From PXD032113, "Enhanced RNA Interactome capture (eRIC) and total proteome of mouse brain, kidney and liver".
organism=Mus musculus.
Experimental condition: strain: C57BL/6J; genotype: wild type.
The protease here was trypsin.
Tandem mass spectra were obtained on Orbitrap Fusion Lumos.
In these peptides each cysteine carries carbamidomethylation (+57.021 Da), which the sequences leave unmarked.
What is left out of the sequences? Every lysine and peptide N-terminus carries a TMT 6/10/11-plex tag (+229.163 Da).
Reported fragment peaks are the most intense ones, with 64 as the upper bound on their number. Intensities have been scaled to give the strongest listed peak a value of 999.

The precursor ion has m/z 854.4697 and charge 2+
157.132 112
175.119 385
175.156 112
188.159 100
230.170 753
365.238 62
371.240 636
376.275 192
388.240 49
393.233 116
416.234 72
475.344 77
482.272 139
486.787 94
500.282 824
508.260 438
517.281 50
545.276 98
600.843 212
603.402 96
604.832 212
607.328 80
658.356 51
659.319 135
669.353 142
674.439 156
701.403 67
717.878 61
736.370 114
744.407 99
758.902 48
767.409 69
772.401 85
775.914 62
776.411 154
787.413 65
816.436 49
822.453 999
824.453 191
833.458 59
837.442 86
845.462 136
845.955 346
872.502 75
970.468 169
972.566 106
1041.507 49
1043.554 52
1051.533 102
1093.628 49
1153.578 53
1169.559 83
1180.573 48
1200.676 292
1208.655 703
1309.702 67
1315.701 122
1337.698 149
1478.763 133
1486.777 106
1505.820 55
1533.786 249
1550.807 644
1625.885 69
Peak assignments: 175.119: y1, 371.240: y3, 500.282: y4, 972.566: y6, 486.787: y6²⁺, 1200.676: y8, 600.843: y8²⁺, 1315.701: y9, 658.356: y9²⁺, 393.233: b1, 508.260: b2, 607.328: b3, 736.370: b4, 1093.628: b5, 1208.655: b6, 604.832: b6²⁺, 1337.698: b7, 669.353: b7²⁺, 717.878: b8²⁺, 767.409: b9²⁺, 482.272: y4-H2O, 758.902: b9-NH3²⁺, 365.238: a1, 1309.702: a7, 845.462: p-H2O²⁺, 845.955: p-NH3²⁺, 701.403: DVEK internal, 230.170: intact tag
Top hit: YDVEKDEPVR, probability 0.99
PTMs: only the fixed ones
Calculated monoisotopic mass: 1706.9245 Da
Intensity explained: 56%
Bond coverage: 9 of 9
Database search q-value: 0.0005
Observed mass: 1706.925 Da